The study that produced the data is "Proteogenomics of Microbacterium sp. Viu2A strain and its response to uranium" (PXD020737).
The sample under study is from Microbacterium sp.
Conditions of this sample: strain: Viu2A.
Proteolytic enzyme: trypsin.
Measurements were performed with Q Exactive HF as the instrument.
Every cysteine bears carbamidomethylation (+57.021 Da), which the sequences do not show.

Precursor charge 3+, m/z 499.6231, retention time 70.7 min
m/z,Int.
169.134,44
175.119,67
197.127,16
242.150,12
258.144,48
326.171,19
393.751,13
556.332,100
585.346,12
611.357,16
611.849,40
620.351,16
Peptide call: SGIQPVEIASALRR
Confidence: 0.90
Competing matches: nothing close
Modified residues: none | Elemental formula: C64H113N21O20 | Precursor error: +0.3 ppm
Fragment matches: 175.119 [y1], 393.751 [y7^2], 556.332 [y10^2], 258.144 [b3], 585.346 [y5-NH3], 611.357 [y11-H2O^2], 611.849 [y11-NH3^2], 169.134 [internal-PV-CO], 197.127 [internal-PV], 242.150 [internal-IQ], 326.171 [internal-PVE]